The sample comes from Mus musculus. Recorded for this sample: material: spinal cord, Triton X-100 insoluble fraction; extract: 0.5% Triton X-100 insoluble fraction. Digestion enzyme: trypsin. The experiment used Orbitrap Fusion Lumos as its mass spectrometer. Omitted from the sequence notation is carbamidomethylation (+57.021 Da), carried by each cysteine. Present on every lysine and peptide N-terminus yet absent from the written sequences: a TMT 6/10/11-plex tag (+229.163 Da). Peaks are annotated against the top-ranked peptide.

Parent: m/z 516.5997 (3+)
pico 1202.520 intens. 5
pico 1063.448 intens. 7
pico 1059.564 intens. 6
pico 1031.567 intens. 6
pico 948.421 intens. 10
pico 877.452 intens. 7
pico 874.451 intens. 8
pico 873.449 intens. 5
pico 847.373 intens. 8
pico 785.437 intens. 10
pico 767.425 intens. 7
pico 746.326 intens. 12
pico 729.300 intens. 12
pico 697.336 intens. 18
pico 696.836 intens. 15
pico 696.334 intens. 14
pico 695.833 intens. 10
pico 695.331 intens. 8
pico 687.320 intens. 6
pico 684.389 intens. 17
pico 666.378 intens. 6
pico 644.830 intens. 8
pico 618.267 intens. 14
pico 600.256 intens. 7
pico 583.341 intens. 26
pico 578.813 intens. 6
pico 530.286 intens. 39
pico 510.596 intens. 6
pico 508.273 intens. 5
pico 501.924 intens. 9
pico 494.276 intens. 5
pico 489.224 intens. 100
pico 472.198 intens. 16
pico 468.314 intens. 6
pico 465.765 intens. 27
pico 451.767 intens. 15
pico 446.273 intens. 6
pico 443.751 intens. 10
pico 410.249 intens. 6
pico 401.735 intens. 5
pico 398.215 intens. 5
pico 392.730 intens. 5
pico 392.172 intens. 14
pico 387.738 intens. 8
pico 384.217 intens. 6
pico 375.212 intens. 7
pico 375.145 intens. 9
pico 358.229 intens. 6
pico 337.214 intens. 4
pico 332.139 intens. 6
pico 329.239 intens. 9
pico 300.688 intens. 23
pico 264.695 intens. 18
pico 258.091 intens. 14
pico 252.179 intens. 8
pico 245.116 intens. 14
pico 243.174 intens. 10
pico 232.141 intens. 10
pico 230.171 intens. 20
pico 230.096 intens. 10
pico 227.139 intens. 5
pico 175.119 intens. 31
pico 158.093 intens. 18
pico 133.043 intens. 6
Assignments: 133.043 [immonium C(cam)], 158.093 [y1-NH3], 175.119 [y1], 230.096 [internal-PC-CO], 230.171 [cleaved tag], 232.141 [y2], 243.174 [b2^2+], 245.116 [y4^2+], 258.091 [internal-PC], 300.688 [b3^2+], 329.239 [b1], 375.145 [y3-NH3], 392.172 [y3], 392.730 [b5-H2O^2+], 401.735 [b5^2+], 465.765 [b6^2+], 468.314 [b2-NH3], 472.198 [y4-NH3], 489.224 [y4], 510.596 [precursor-H2O^3+], 530.286 [b7^2+], 578.813 [b8^2+], 583.341 [b3-NH3], 600.256 [y5-H2O], 618.267 [y5], 684.389 [b4-NH3], 729.300 [y6-NH3], 746.326 [y6], 785.437 [b5-NH3], 847.373 [y7], 948.421 [y8], 1031.567 [a7], 1059.564 [b7], 1063.448 [y9], 1202.520 [y10-NH3]
ID: VRDTTQEPCGR, 0.99
Formula: C59[13C]4H107N20[15N]O22S
Theoretical neutral mass: 1546.7725 Da
Error: +3.1 ppm
Cleavages seen: 10 of 10
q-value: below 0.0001
Protein match: Ankyrin-2 (Ank2, Q8C8R3)
Neutral mass: 1546.777 Da
Order not shown by the fragments: none